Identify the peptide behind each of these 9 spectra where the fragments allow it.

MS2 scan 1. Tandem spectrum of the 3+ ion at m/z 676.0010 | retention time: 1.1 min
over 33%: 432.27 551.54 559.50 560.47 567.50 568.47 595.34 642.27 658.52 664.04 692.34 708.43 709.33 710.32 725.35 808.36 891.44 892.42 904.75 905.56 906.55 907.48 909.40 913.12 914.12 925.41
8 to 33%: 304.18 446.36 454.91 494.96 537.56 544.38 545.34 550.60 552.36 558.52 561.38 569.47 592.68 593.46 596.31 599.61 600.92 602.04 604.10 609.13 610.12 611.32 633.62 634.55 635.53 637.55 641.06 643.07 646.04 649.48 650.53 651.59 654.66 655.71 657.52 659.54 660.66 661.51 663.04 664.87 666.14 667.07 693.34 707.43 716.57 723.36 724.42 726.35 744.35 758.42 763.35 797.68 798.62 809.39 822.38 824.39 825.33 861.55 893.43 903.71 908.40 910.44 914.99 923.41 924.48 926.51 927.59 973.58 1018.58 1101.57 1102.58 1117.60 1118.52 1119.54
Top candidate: unknown

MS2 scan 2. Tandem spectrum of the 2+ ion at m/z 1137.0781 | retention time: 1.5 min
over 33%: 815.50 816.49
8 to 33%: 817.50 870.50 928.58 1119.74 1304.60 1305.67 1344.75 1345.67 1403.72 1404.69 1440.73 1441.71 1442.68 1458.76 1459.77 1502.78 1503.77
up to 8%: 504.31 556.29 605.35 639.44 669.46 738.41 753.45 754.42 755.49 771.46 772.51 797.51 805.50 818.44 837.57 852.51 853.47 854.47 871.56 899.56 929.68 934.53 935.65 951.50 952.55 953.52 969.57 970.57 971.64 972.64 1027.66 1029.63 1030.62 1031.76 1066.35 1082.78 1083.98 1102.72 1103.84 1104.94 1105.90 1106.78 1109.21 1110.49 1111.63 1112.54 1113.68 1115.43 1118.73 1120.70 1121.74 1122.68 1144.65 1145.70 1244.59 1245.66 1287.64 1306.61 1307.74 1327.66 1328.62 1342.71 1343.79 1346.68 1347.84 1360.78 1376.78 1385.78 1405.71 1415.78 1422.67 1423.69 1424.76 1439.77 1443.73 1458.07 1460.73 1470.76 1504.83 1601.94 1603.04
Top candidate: unassigned

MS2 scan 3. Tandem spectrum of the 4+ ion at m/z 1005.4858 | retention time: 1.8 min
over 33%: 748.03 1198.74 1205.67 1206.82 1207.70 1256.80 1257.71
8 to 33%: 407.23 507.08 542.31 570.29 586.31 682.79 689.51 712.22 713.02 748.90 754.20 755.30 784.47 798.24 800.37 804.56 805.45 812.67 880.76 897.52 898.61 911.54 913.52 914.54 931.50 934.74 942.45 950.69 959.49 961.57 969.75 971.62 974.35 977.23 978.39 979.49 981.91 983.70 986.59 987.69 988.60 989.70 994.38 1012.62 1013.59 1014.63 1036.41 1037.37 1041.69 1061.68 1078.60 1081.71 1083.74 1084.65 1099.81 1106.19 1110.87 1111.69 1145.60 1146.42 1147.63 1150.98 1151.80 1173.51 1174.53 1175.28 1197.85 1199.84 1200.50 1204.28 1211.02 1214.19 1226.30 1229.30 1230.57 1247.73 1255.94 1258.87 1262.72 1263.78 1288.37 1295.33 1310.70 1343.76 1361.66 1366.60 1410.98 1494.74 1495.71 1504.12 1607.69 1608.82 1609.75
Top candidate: IAPIFFNTM[+15.9949]EDAGALPIEVDVSNLNM[+31.9898]GDVIDVYPYK 0.30
Peak identities:
mz,ion
407.23,y3
542.31,b5
570.29,y4
689.51,b6
748.03,b14++
784.47,y6
897.52,y7
1111.69,y9
1206.82,y21++
1366.60,b12
1494.74,b14
1495.71,b14 iso1
1607.69,b15

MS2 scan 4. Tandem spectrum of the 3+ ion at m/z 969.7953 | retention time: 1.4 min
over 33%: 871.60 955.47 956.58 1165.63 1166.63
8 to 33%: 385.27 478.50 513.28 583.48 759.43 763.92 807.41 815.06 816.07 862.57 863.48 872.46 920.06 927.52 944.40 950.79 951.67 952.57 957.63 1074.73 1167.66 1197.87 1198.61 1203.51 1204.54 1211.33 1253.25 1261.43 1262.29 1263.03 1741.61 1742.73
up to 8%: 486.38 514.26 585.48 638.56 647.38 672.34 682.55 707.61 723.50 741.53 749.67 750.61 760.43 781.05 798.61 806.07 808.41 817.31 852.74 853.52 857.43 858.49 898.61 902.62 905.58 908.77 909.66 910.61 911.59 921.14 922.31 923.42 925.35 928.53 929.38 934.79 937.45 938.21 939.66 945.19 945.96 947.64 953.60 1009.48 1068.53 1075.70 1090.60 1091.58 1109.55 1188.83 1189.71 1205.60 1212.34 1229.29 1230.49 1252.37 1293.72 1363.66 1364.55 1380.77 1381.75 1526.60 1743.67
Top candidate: FHDIPGMEYLC[+57.0215]YSQPLPVSDATPLR as its M+1 isotope 0.90
Peak identities:
mz,ion
385.27,y3
478.50,y9++
486.38,y4
513.28,b4
514.26,b4 iso1
583.48,y11++
647.38,y12++
672.34,y6
759.43,y7
760.43,y7 iso1
807.41,b13++
858.49,y8
862.57,b14-H2O++
871.60,b14++
920.06,b15++
927.52,b8
928.53,b8 iso1
937.45,y9-H2O
955.47,y9
956.58,y9 iso1
1068.53,y10
1074.73,b18++
1090.60,b9
1091.58,b9 iso1
1165.63,y11
1166.63,y11 iso1
1197.87,y21++
1203.51,b10
1204.54,b10 iso1
1211.33,b21++
1261.43,b22++
1293.72,y12
1363.66,b11
1364.55,b11 iso1
1380.77,y13
1381.75,y13 iso1
1526.60,b12
1741.61,b14
1742.73,b14 iso1

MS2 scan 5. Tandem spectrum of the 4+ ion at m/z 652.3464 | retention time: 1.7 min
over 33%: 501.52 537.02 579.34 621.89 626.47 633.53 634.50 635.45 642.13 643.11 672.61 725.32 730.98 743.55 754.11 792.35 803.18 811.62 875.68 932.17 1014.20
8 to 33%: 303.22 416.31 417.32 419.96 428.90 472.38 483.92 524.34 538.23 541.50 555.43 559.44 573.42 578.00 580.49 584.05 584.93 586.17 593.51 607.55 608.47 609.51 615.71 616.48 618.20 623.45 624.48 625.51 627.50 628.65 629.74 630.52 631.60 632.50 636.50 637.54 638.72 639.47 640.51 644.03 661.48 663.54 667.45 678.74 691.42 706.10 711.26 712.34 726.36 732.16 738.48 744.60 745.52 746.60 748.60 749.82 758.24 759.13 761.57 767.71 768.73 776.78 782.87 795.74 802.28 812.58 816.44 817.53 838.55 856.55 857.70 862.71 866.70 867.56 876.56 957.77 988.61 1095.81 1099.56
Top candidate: TGTVLTAVLQDYGTLAGHDIYIAGR as its M+1 isotope 0.99
Peak identities:
mz,ion
303.22,y3
416.31,y4
417.32,y4 iso1
472.38,b5
501.52,y9++
537.02,y10++
573.42,b6
579.34,y5
580.49,y5 iso1
621.89,y17+++
672.61,y13++
743.55,b8
744.60,b8 iso1
754.11,y14++
803.18,b16++
811.62,y15++
838.55,b9-H2O
856.55,b9
875.68,y16++
932.17,y17++
957.77,b19++
1014.20,b20++
1095.81,b21++
1099.56,b11

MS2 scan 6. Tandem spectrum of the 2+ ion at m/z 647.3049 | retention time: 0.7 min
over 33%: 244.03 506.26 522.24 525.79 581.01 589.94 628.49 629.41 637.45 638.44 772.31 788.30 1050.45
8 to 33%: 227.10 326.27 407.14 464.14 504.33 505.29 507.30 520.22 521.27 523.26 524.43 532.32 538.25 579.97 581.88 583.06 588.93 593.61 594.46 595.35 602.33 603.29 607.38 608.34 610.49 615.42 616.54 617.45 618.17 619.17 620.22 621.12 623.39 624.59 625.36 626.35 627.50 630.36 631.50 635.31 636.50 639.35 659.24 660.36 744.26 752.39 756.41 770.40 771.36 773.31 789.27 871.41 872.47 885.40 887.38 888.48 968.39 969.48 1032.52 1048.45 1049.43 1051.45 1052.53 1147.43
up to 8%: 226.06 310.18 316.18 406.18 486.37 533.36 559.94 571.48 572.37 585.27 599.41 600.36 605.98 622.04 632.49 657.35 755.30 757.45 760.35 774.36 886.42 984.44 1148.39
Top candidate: no confident match

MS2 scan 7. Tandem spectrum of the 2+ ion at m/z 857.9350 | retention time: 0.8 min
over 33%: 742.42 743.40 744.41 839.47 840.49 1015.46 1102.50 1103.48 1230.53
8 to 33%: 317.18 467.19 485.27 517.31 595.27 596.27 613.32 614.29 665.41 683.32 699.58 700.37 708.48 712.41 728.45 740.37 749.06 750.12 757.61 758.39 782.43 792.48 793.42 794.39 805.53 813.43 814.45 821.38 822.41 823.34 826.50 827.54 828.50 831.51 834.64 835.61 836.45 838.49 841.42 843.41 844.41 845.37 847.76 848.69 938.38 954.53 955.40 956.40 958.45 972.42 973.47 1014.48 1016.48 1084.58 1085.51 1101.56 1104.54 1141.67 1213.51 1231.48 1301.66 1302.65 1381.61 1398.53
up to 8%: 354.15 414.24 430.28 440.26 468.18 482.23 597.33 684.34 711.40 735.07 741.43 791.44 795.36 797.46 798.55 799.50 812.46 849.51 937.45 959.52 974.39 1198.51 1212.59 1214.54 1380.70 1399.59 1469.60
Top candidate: LSVNAQSGNTPQ[+0.9840]SLAAR 0.80; or LSVNAQSGN[+0.9840]TPQSLAAR 0.15
The site of the modification is ambiguous.
Peak identities (top candidate):
mz,ion
317.18,y3
414.24,b4
430.28,y4
467.19,b5-H2O
485.27,b5
517.31,y5
595.27,b6-H2O
596.27,b6-NH3
613.32,b6
683.32,b7-NH3
700.37,b7
708.48,y14++
740.37,b8-NH3
743.40,y7
744.41,y7 iso1
843.41,a9
844.41,y8
845.37,y8 iso1
955.40,b10-NH3
956.40,b10-NH3 iso1
958.45,y9
959.52,y9 iso1
972.42,b10
1015.46,y10
1016.48,y10 iso1
1102.50,y11
1103.48,y11 iso1
1198.51,b12
1212.59,y12-H2O
1213.51,y12-NH3
1214.54,y12-NH3 iso1
1230.53,y12
1231.48,y12 iso1
1301.66,y13
1302.65,y13 iso1
1380.70,b14-H2O
1381.61,b14-NH3
1398.53,b14 or y14-NH3
1469.60,b15

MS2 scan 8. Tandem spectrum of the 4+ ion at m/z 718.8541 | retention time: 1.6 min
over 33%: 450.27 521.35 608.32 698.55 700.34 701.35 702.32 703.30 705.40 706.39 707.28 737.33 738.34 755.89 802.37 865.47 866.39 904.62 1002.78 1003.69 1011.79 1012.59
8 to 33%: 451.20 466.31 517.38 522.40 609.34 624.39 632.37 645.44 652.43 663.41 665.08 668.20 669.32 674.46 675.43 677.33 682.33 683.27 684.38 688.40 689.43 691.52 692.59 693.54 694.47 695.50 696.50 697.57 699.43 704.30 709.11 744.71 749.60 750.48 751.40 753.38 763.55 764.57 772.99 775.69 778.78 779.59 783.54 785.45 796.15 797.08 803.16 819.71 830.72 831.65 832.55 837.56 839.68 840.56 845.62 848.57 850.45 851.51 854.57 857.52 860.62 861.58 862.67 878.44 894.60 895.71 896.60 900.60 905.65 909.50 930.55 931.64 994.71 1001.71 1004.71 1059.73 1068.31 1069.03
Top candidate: no peptide assigned

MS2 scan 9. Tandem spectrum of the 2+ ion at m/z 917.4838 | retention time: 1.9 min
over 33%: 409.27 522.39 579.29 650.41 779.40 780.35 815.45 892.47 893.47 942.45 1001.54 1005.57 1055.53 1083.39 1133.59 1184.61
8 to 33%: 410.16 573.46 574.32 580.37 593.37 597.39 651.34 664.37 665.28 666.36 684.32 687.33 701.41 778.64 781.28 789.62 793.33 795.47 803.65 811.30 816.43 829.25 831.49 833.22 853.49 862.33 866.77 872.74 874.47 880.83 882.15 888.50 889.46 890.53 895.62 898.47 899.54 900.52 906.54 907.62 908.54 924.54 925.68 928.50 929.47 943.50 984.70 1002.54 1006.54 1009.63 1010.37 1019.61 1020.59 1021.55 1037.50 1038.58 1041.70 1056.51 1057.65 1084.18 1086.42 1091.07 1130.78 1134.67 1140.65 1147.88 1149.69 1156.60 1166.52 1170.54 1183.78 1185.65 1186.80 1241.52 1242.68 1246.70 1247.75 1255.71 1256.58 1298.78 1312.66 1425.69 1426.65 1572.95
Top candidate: DLSEE[+14.0157]LQILEAGLFSR 0.45; or DLSE[+14.0157]ELQILEAGLFSR 0.40
The site of the modification is ambiguous.
Peak identities (top candidate):
mz,ion
409.27,y3
410.16,y3 iso1
522.39,y4
579.29,y5
580.37,y5 iso1
650.41,y6
651.34,y6 iso1
701.41,b6
779.40,y7
780.35,y7 iso1
803.65,y14++
811.30,b7-H2O
829.25,b7
874.47,y8-H2O
892.47,y8
893.47,y8 iso1
908.54,precursor-H2O++
924.54,b8-H2O
942.45,b8
943.50,b8 iso1
1005.57,y9
1006.54,y9 iso1
1037.50,b9-H2O
1038.58,b9-H2O iso1
1055.53,b9
1056.51,b9 iso1
1133.59,y10
1134.67,y10 iso1
1166.52,b10-H2O
1184.61,b10
1185.65,b10 iso1
1246.70,y11
1247.75,y11 iso1
1255.71,b11
1312.66,b12
1425.69,b13
1426.65,b13 iso1
1572.95,b14

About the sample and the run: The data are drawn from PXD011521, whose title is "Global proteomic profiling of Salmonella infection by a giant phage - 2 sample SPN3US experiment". The proteins underwent trypsin digestion. The measurements were made on LTQ Orbitrap Velos. Fragment m/z values are accurate only to about 0.5.